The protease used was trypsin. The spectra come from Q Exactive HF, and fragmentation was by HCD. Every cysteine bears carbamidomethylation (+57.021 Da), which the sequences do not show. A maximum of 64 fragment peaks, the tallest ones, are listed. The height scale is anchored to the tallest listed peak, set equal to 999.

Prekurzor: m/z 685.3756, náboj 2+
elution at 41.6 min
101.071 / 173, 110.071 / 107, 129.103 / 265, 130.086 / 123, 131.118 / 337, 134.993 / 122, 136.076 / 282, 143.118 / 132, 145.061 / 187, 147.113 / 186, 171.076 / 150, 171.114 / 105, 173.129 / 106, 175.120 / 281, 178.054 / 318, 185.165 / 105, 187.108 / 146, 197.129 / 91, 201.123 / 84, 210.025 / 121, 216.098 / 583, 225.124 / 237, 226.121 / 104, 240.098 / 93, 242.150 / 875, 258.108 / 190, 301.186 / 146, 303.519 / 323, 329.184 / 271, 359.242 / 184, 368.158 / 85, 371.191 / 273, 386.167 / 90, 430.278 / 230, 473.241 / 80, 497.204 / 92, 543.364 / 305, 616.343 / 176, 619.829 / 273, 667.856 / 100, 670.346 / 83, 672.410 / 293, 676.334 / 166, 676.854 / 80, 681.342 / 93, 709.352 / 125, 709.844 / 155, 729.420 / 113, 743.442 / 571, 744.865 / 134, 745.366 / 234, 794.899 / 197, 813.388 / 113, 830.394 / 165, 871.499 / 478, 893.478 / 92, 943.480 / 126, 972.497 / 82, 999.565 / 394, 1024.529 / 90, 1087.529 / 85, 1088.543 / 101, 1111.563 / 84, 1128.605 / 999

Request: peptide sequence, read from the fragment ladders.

The precursor m/z of 685.3756 at charge 2+ translates to a neutral mass of 1368.737 Da.

The y series is read from the C-terminus and starts from water plus a proton (19.018):
y1 175.120: +156.102 = R
y3 359.242: +184.122 = a gap consistent with A + L/I
y4 430.278: +71.036 = A
y5 543.364: +113.086 = L/I
y6 672.410: +129.046 = E
y7 743.442: +71.032 = A
y8 871.499: +128.057 = Q
y9 999.565: +128.066 = Q
y10 1128.605: +129.040 = E
Step from the last y ion to MH+: 241.14 = a gap consistent with L/I + Q

We read the b series from the N-terminus, starting from a proton (1.007):
b2 242.150: +241.143 = a gap consistent with L/I + Q
b3 371.191: +129.041 = E

Combined: [gap 241.143]EQQAELA[gap 184.122]R. These steps give only the mass of each gap. Leu and Ile weigh the same, so both are written L.

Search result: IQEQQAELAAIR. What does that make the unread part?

IQ accounts for the 241.143 gap (calc. 241.143).
AI accounts for the 184.122 gap (calc. 184.121).
Total: 1368.736 Da calculated, 1368.737 Da from the precursor.

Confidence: confident, 99%
Explained peaks: 1128.605 = y10+; 242.150 = b2+; 743.442 = y7+; 871.499 = y8+; 999.565 = y9+; 543.364 = y5+; 672.410 = y6+; 175.120 = y1+; 619.829 = y11-H2O++; 371.191 = b3+; 225.124 = b2-NH3+; 430.278 = y4+; 258.108 = int QE; 359.242 = y3+; 101.071 = imm Q; 240.098 = int QE-H2O; 386.167 = int QEQ; 368.158 = int QEQ-H2O; 1111.563 = y10-NH3+; 676.854 = p-NH3++